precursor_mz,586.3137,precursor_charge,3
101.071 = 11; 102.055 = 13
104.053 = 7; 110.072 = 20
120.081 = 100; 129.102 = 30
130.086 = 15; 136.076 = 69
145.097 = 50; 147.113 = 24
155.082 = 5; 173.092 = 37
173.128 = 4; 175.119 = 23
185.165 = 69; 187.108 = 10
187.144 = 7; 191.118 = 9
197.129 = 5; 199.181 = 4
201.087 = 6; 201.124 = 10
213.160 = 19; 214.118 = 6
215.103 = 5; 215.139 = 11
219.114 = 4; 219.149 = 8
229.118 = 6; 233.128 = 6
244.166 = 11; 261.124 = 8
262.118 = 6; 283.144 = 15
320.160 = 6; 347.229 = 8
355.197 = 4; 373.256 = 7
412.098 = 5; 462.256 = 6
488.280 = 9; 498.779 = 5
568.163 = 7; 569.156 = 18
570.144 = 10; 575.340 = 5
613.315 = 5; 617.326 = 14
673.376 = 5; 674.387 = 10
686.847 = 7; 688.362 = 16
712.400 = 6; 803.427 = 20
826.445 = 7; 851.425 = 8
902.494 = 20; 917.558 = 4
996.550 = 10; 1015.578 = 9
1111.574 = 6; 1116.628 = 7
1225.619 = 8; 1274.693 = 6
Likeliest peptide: TAFYSATLVEEELKR (good)
Mods: none | Monoisotopic mass: 1755.9043 Da | Mass error: +8.5 ppm | Intensity explained: 58% | Bonds covered: 9 of 14 | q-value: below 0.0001 | From protein: Large subunit GTPase 1 homolog (Ns3, Q9W590) | Position in protein: 237-251 | Order not shown by the fragments: T1-A2, S5-A6, E11-K14
Fragment assignments: 102.06 (E immonium); 120.08 (F immonium); 136.08 (Y immonium); 145.10 (a2); 155.08 (b2-18); 173.09 (b2); 175.12 (y1); 185.17 (int LV-28); 187.14 (int TL-28); 191.12 (int AF-28); 197.13 (int TL-18); 201.12 (int VE-28); 213.16 (int LV); 215.14 (int TL); 219.11 (int AF); 229.12 (int VE); 320.16 (b3); 674.39 (y5); 803.43 (y6); 902.49 (y7); 1015.58 (y8); 1116.63 (y9); 1274.69 (y11)

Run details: The sample analysed here came from Drosophila melanogaster. Protease for the digest: trypsin. Measured on Q Exactive (HCD).